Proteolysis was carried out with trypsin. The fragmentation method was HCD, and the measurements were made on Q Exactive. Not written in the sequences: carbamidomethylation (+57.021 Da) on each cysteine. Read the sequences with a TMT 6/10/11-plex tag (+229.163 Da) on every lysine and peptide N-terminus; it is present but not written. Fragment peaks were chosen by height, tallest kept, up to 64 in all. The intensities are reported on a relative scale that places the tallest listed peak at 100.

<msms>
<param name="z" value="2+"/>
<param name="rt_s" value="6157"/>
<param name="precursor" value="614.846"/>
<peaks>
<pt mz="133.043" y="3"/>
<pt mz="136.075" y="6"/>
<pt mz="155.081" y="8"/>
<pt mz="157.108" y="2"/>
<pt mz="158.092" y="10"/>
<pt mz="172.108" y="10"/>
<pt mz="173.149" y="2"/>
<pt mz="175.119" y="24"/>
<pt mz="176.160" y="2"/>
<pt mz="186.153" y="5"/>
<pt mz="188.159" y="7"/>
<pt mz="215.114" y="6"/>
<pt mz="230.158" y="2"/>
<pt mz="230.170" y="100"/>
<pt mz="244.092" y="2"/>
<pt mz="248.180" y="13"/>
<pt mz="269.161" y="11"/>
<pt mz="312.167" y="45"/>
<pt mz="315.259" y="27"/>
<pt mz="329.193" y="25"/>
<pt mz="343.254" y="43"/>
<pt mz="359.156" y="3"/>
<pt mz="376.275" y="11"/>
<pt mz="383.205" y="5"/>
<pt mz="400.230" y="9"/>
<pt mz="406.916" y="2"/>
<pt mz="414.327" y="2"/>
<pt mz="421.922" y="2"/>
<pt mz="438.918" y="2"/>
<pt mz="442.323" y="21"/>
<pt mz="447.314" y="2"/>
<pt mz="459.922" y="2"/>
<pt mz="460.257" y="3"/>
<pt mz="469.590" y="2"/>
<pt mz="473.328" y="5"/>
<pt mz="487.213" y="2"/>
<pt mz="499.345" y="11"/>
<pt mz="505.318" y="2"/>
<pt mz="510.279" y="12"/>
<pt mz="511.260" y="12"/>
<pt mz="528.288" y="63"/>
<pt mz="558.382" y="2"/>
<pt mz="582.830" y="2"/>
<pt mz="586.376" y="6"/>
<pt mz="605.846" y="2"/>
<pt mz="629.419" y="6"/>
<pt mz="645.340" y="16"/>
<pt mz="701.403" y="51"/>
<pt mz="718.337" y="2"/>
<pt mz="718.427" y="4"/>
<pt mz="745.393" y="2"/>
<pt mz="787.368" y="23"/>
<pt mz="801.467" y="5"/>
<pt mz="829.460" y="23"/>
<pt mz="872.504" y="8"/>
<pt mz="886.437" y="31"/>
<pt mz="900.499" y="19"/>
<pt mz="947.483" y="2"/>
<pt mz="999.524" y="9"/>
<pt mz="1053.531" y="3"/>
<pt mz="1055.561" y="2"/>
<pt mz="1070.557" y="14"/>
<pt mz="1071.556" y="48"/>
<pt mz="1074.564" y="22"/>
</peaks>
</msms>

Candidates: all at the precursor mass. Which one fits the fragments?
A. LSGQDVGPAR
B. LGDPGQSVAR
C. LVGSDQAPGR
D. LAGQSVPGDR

C - LVGSDQAPGR. Tally of matched b and y ions: 5 for A, 3 for B, 13 for C and 3 for D.

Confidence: firm
Peak annotations: 155.081 [int(PG)]; 157.108 [y1-H2O]; 158.092 [y1-NH3]; 175.119 [y1]; 215.114 [y2-NH3]; 230.170 [tag ion]; 244.092 [int(DQ)]; 312.167 [y3-NH3]; 315.259 [a1]; 329.193 [y3]; 343.254 [b1]; 359.156 [int(VGSD)]; 383.205 [y4-NH3]; 400.230 [y4]; 414.327 [a2]; 442.323 [b2]; 499.345 [b3]; 511.260 [y5-NH3]; 528.288 [y5]; 558.382 [a4]; 586.376 [b4]; 605.846 [parent-H2O^2+]; 701.403 [b5]; 787.368 [y8]; 801.467 [a6]; 829.460 [b6]; 872.504 [a7]; 886.437 [y9]; 900.499 [b7]